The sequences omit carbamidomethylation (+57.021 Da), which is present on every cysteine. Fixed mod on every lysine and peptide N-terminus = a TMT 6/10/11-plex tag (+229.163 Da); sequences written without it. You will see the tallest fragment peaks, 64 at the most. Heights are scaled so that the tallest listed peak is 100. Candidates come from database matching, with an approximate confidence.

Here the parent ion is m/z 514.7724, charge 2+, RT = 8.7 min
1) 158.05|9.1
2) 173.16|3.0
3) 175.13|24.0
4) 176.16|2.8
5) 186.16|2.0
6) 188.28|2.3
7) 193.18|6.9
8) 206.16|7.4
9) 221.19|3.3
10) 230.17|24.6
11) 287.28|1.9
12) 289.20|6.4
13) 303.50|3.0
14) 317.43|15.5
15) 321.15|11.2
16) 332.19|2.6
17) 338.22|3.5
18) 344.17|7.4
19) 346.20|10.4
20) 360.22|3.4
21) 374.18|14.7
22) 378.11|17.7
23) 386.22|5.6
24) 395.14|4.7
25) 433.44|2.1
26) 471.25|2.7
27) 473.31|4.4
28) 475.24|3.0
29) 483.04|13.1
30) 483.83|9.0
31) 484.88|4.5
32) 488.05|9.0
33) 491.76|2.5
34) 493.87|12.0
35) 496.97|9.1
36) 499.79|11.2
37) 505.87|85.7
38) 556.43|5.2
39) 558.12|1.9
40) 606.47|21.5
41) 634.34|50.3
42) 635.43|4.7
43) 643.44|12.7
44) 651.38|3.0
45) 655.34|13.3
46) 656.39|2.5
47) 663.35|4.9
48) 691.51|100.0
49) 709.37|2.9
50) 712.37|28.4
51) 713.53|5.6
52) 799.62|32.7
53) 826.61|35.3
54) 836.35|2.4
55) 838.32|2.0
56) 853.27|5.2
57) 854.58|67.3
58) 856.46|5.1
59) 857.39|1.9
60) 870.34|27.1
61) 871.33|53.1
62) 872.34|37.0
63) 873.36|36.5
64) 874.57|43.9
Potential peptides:
1) SGPYGYR, 99%
Modifications: only the fixed ones
Calculated mass: 1027.5290 Da
Mass error: +1.2 ppm
Bonds covered: 6 of 6
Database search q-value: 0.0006
Order not fixed by the main ion series: none
Matched peaks: y1+ (175.13), y2+ (338.22), y3+ (395.14), y5+ (655.34), y6+ (712.37), b2+ (374.18), b3+ (471.25), b4+ (634.34), b5+ (691.51), b6+ (854.58), y1-NH3+ (158.05), y2-NH3+ (321.15), y3-NH3+ (378.11), b6-H2O+ (836.35), a1+ (289.20), a2+ (346.20), a5+ (663.35), precursor-H2O++ (505.87), b4+ iso1 (635.43), y5+ iso1 (656.39), y6+ iso1 (713.53)

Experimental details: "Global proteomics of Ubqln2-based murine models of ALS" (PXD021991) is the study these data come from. The study's record names Homo sapiens and Mus musculus. Sample details: material: hippocampus; tmt channels: Ubqln2 knockout and wild type littermates mixed; method: TMT10-plex SPS-MS3, Orbitrap Fusion; fraction: 2. Protease: trypsin. Ion dissociation was performed by CID. The fragment scans are low resolution (about ±0.5 m/z).